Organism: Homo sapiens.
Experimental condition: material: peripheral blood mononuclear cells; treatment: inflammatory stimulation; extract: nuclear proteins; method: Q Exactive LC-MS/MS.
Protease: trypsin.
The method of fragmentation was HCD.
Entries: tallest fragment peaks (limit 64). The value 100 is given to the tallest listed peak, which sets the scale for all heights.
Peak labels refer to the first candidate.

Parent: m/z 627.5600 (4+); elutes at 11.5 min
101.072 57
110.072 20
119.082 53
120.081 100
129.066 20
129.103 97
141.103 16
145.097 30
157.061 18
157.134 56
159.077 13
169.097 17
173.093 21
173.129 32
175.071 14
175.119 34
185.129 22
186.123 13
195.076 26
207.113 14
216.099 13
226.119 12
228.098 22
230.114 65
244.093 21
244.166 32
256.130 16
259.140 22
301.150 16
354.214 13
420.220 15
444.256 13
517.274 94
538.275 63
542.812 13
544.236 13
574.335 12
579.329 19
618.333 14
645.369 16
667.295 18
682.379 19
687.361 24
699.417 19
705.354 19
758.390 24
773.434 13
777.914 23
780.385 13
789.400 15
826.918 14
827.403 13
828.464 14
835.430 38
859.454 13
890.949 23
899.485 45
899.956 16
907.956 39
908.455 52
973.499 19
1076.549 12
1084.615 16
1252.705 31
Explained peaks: 244.166: y(2), 699.417: y(6), 828.464: y(7), 1084.615: y(10), 542.812: y(10)++, 1252.705: y(12), 777.914: y(15)++, 835.430: y(16)++, 230.114: b(2), 301.150: b(3), 129.103: y(1)-H2O, 826.918: y(16)-NH3++, 890.949: y(17)-NH3++, 544.236: b(6)-H2O, 226.119: internal-PAG, 354.214: internal-PAGK, 101.072: imm(Q), 120.081: imm(F)
ID: TQASSSFQDSSQPAGKAEGIREPK picked at isotope +1
Match probability: 85%
Other possibilities: another sequence or form (confidence 15%)
Modified residues: none
Elemental formula: C104H168N32O40
Calculated monoisotopic mass: 2505.2096 Da
Backbone bonds with an ion: 9 of 23
Source protein: 28S rRNA (cytosine(4447)-C(5))-methyltransferase (NOP2, P46087)
Residues: 670-693
Taxon: Homo sapiens